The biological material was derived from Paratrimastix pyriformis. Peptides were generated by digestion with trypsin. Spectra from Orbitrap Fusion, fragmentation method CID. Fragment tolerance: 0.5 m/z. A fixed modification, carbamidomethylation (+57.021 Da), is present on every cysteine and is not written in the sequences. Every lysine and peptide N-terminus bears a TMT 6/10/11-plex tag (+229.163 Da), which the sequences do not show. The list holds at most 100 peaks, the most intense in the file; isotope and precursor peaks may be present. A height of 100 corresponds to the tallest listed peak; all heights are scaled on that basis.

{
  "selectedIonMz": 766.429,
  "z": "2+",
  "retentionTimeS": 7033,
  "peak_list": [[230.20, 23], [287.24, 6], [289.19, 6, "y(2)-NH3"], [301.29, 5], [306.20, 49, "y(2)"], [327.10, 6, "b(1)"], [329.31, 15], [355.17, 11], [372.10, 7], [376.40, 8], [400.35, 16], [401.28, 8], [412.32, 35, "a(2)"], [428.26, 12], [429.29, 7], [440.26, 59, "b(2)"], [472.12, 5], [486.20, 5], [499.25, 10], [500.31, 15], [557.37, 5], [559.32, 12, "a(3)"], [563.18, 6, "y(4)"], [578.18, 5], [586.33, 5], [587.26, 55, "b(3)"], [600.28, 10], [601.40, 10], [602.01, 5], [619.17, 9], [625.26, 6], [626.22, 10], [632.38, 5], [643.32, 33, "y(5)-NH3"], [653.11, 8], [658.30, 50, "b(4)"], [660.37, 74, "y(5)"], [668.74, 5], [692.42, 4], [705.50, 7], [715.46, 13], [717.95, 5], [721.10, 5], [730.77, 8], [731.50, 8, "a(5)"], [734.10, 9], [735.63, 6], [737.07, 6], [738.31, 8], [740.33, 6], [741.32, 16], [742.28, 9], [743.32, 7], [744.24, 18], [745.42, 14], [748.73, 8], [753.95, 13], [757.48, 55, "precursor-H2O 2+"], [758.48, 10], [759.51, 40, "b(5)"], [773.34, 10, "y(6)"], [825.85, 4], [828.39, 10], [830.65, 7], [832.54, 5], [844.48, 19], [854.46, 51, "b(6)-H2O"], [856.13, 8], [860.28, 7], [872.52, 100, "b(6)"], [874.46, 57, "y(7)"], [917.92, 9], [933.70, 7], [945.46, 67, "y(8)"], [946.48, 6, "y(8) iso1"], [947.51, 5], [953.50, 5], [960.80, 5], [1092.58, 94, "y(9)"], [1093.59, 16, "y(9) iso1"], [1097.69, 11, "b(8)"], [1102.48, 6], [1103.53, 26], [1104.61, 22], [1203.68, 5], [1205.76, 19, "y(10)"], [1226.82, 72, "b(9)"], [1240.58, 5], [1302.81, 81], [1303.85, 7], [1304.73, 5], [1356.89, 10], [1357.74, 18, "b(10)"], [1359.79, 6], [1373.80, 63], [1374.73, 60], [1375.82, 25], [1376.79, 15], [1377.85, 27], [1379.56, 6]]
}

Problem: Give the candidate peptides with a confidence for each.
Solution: PIFATLPQEMR
Assignment confidence: near certain

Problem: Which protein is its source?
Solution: Hydroxylamine reductase (PAPYR_8970, A0ABQ8U9F8), residues 56 to 66.

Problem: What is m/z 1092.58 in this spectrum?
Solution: For m/z 1092.58, the assignment is y(9): the last 9 residues (FATLPQEMR), charge 1+.

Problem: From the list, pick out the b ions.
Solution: b1, b2, b3, b4, b5, b6, b8, b9 and b10.

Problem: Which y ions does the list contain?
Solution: y2, y4, y5, y6, y7, y8, y9 and y10.